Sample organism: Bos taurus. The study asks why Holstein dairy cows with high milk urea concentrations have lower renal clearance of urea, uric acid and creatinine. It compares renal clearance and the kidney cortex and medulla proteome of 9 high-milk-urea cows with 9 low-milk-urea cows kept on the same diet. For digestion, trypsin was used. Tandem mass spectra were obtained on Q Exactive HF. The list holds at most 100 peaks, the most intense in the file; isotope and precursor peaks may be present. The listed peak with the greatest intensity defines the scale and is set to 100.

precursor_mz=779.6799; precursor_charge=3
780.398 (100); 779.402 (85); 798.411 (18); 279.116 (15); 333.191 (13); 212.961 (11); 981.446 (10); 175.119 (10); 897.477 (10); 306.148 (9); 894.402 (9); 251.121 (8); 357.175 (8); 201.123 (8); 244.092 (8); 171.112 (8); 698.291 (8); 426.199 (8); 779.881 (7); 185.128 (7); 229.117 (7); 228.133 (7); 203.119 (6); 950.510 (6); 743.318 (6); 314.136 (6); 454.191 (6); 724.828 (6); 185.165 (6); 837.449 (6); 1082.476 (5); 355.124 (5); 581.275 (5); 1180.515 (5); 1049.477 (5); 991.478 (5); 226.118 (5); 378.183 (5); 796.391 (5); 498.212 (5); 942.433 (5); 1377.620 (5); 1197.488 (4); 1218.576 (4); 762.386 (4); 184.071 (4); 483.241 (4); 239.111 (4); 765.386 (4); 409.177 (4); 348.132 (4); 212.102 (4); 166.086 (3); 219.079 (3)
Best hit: FMVQSMFAPTDTSDM[Oxidation]EAVWK
Est. probability: 90%
Theoretical neutral mass: 2336.0163 Da
Observed mass: 2336.018 Da
Order not fixed by the main ion series: F1-M2, Q4-A8, P9-T10, D14-V18, W19-K20
Peak annotations: 251.121 (a2) | 279.116 (b2) | 314.136 (internal-PTD) | 333.191 (y2) | 378.183 (b3) | 724.828 (y13-H2O^2+) | 894.402 (y7) | 942.433 (b8) | 981.446 (y8) | 1082.476 (y9) | 1197.488 (y10) | 1377.620 (y12-H2O)